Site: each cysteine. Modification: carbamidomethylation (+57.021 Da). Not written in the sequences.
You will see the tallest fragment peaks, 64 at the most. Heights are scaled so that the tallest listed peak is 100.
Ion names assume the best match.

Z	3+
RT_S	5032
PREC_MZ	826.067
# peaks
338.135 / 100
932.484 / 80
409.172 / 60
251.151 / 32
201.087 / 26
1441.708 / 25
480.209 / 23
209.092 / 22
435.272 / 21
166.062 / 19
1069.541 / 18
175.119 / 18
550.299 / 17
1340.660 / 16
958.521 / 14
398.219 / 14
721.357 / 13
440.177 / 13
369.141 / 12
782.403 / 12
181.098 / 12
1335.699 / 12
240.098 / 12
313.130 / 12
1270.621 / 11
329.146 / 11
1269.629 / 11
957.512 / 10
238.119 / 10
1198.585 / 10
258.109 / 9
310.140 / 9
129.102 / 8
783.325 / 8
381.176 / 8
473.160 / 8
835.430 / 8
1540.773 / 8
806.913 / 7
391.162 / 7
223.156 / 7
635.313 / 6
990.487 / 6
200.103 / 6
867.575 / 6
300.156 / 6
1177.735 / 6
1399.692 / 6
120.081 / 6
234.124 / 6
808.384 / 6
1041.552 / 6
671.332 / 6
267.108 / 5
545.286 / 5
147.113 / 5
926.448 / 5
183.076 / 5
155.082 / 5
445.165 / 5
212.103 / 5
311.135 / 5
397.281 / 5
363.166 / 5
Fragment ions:
  175.119 y1
  435.272 y3
  550.299 y4
  835.430 y7
  932.484 y8
  1069.541 y9
  1198.585 y10
  1269.629 y11
  635.313 y11++
  1340.660 y12
  1441.708 y13
  721.357 y13++
  1540.773 y14
  209.092 b2
  338.135 b3
  409.172 b4
  480.209 b5
  926.448 y17-NH3++
  391.162 b4-H2O
  181.098 a2
  310.140 a3
  381.176 a4
  155.082 internal PG
  183.076 internal EA-H2O
  200.103 internal AQ
  201.087 internal EA
  240.098 internal QE-H2O
  258.109 internal QE
  267.108 internal EH
  300.156 internal EAV
  311.135 internal QEA-H2O
  329.146 internal QEA
  120.081 immonium F
Candidate: [-17.0265]-QPEAAQQEAVTAAEHPGLDDFLR
Match confidence: confident
PTMs: cyclisation to pyroglutamate on the N-terminus | Chemical formula: C107H162N30O38 | Share of listed intensity explained: 67% | Backbone bonds with an ion: 15 of 22 | Protein: Pro-thyrotropin-releasing hormone (TRH, P20396) | Protein positions: 25-47 | Species: Homo sapiens | Neutral mass: 2475.179 Da | Order not fixed by the main ion series: Q1-P2, Q6-A9, G17-D19, F21-L22

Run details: Taxon: Homo sapiens. The sample: clinical group: histologically normal; time: fetal; material: brain; extract: basic reversed-phase peptide fractionation; method: basic reversed-phase fractionation, LTQ Orbitrap Elite; fraction: 14. The experiment used HCD for fragmentation.